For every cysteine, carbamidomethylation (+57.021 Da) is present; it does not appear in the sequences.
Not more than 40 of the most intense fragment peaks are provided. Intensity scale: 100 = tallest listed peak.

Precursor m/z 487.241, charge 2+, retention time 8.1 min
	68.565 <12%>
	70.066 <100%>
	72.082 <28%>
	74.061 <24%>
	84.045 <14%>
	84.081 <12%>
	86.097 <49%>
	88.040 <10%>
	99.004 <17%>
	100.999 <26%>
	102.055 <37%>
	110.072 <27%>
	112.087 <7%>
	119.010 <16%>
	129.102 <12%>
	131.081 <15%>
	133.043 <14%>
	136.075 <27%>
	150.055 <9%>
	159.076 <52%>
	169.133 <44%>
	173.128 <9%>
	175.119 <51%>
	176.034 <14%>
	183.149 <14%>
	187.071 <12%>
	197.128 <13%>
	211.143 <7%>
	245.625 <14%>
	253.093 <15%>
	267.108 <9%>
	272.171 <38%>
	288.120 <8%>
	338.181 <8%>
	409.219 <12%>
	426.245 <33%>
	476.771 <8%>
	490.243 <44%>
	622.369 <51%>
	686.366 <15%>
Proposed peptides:
1. TGEPVPM(+15.99)AR (0.65)
2. TGEPVP(+15.99)MAR (0.30)
The site of the modification is ambiguous.
Protein match: Poliovirus receptor (PVR, P15151) | Position in protein: 157-165 | Taxon: Homo sapiens | Neutral mass: 972.467 Da
Fragment assignments under the best match:
	68.565 <12%> "?"
	70.066 <100%> "immonium P"
	72.082 <28%> "immonium V"
	74.061 <24%> "a1"
	84.045 <14%> "immonium E-H2O"
	84.081 <12%> "?"
	86.097 <49%> "?"
	88.040 <10%> "?"
	99.004 <17%> "?"
	100.999 <26%> "?"
	102.055 <37%> "immonium E"
	110.072 <27%> "?"
	112.087 <7%> "immonium R-NH3"
	119.010 <16%> "?"
	129.102 <12%> "?"
	131.081 <15%> "a2"
	133.043 <14%> "?"
	136.075 <27%> "?"
	150.055 <9%> "?"
	159.076 <52%> "b2"
	169.133 <44%> "?"
	173.128 <9%> "?"
	175.119 <51%> "y1"
	176.034 <14%> "?"
	183.149 <14%> "?"
	187.071 <12%> "?"
	197.128 <13%> "?"
	211.143 <7%> "?"
	245.625 <14%> "y4 2+"
	253.093 <15%> "?"
	267.108 <9%> "?"
	272.171 <38%> "?"
	288.120 <8%> "b3"
	338.181 <8%> "?"
	409.219 <12%> "?"
	426.245 <33%> "y4-CH4SO"
	476.771 <8%> "?"
	490.243 <44%> "y4"
	622.369 <51%> "y6-CH4SO"
	686.366 <15%> "y6"

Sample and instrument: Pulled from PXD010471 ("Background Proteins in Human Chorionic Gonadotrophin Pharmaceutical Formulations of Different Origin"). The sample was obtained from Homo sapiens. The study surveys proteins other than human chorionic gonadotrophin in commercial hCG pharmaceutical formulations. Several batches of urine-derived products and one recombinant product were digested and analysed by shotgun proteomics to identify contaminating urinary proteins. Protease used: trypsin. Spectra from Q Exactive, fragmentation method HCD.